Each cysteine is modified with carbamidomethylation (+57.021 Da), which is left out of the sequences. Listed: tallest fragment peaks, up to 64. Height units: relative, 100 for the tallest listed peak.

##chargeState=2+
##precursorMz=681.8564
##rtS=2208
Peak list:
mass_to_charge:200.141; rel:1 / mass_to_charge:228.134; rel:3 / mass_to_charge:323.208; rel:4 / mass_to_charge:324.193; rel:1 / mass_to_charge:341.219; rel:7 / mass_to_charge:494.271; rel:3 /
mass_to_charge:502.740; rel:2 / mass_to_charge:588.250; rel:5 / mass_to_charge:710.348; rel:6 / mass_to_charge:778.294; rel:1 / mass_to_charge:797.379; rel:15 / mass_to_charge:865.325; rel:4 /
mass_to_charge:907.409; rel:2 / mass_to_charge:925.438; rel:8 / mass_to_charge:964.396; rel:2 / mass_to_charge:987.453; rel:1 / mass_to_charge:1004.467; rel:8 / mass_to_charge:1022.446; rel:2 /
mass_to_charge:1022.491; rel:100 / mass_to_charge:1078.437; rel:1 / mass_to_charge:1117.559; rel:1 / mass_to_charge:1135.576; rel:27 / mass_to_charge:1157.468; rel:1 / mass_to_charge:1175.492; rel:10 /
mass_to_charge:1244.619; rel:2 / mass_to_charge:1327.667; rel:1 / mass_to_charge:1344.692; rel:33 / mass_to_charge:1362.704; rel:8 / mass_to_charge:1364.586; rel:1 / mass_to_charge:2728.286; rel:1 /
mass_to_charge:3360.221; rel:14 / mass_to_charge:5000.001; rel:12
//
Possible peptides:
- QVLPQSSETAFR: 99%
PTMs: none; Elemental formula: C59H95N17O20; Mass error: +3.2 ppm; Intensity explained: 64%; Backbone bonds with an ion: 6 of 11; Residues whose order the peaks leave open: Q1-V2, S7-E8, T9-R12
Interpreted peaks: a2 (200.14), b2 (228.13), b3-H2O (323.21), b3-NH3 (324.19), b3 (341.22), y4 (494.27), y9-H2O++ (502.74), y6 (710.35), y7 (797.38), y8 (925.44), y9 (1022.49), y10-H2O (1117.56), y10 (1135.58), parent (1362.70)

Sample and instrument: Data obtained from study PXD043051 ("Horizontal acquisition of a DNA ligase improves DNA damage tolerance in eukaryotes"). Origin (species): Adineta vaga. Proteolytic enzyme: trypsin. The instrument in this experiment was timsTOF Pro.